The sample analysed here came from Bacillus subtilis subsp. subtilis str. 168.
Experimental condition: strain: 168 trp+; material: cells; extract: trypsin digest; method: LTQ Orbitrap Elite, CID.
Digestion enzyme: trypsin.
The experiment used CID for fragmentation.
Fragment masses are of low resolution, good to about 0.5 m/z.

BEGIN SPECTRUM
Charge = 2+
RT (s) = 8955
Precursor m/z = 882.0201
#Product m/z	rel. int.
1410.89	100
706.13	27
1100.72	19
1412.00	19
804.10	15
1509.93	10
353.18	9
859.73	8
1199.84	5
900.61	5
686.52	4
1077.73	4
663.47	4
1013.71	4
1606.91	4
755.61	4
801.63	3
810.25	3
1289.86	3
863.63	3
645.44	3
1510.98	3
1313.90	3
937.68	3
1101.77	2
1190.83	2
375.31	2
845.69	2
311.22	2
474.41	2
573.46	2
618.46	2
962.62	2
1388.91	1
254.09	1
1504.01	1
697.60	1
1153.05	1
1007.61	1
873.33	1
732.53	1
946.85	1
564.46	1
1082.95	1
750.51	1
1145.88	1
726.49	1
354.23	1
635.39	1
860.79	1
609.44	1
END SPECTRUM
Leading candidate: [Carbamidomethyl]-VPVPNVSLVDLVVDLK
Estimated probability: 0.85
Close rivals: another sequence or form, 0.15
Molecular formula: C81H139N19O24
Calculated mass: 1762.0240 Da
Bonds covered: 13 of 15
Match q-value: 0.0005
From protein: Glyceraldehyde-3-phosphate dehydrogenase 2 (gapB, O34425)
Position in protein: 234-249
Precursor neutral mass: 1762.026 Da
Order not shown by the fragments: D14-K16
Marked peaks: b3 at 353.18, b3 isotope at 354.23, y3 at 375.31, y4 at 474.41, y5 at 573.46, b6-H2O at 645.44, b6 at 663.47, y6 at 686.52, y13++ at 706.13, b7-H2O at 732.53, b7 at 750.51, y14++ at 755.61, y7 at 801.63, y15++ at 804.10, b8 at 863.63, y8 at 900.61, b9 at 962.62, y9 at 1013.71, b10 at 1077.73, y10 at 1100.72, y10 isotope at 1101.77, b11 at 1190.83, y11 at 1199.84, b12 at 1289.86, y12 at 1313.90, b13 at 1388.91, y13 at 1410.89, y13 isotope at 1412.00, y14 at 1509.93, y14 isotope at 1510.98, y15 at 1606.91